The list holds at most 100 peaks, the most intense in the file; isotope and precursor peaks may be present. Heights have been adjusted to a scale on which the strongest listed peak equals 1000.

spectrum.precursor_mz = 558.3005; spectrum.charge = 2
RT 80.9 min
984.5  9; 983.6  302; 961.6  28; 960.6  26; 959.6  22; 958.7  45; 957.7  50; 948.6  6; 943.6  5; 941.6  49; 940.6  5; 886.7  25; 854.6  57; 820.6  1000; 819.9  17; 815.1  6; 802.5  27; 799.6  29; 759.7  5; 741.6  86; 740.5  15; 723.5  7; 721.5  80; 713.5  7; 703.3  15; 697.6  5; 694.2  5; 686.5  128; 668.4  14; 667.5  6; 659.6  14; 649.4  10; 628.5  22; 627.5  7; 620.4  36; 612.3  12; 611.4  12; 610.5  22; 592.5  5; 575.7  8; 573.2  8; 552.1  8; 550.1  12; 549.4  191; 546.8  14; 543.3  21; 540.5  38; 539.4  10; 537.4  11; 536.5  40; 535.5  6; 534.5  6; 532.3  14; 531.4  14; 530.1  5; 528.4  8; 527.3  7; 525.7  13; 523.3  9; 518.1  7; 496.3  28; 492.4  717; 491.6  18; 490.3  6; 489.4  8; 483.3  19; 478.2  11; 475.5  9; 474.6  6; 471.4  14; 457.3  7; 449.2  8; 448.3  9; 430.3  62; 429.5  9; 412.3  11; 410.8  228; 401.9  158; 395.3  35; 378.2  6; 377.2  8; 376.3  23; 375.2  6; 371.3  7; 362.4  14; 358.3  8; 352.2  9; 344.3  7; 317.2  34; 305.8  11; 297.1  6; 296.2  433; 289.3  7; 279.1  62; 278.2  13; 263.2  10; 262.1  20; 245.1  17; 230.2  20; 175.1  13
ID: [TMT6plex]-AFTATVYN (very strong, 99%)
Modifications: a TMT 6/10/11-plex tag on the N-terminus
Formula: C49[13C]4H79N10[15N]O15
Monoisotopic mass: 1114.5862 Da
Explained intensity: 43%
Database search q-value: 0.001
Organism: Homo sapiens
Neutral mass: 1114.586 Da
Labelled peaks:
279.1  y2-NH3
296.2  y2
395.3  y3
430.3  b2-H2O
496.3  y4
620.4  b4
721.5  b5
802.5  b6-H2O
820.6  b6
983.6  b7
984.5  b7 M+1

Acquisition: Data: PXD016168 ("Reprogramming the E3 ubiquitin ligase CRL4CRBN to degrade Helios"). The sample derives from Homo sapiens. Conditions of this sample: run type: fraction series; strain: Jurkat; material: cells; health: T-cell acute lymphoblastic leukemia cell line; time: 4 hours; tmt channels: vehicle (DMSO) x3, ALV1 1 µM, ALV2 1 µM; fraction: 17. The proteins underwent trypsin digestion. Mass spectrometer Orbitrap Fusion Lumos, fragmentation CID. MS2 resolution: low (0.5 m/z tolerance).